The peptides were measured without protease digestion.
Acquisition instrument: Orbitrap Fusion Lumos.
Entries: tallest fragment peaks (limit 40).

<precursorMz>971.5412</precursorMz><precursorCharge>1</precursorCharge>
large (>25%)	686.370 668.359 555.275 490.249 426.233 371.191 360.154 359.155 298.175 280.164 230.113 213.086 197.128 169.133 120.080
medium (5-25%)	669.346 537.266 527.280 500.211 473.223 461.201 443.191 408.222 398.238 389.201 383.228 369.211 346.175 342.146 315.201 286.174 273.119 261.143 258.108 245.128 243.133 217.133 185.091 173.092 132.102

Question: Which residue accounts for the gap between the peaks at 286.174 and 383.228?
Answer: A gap of 97.054 fits proline (P), residue mass 97.053.

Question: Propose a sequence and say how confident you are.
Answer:
  TAIPVTQEL [99%]

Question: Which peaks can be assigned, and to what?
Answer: y1 = 132.102, y2 = 261.143, y3 = 389.201, y4 = 490.249, y6 = 686.370, b2 = 173.092, b3 = 286.174, b4 = 383.228, y2-18 = 243.133, y3-18 = 371.191, y4-17 = 473.223, y6-18 = 668.359, y6-17 = 669.346, int PVT-18 = 280.164, int PVT = 298.175, int TQE = 359.155, int PVTQ = 426.233, int PVTQE = 555.275

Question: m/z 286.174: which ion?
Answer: Ion: b3. m/z: 286.174. Corresponds to the first 3 residues (TAI), charge 1+.

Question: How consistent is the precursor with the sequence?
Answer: The calculated m/z is 971.5408, so the error is +0.4 ppm.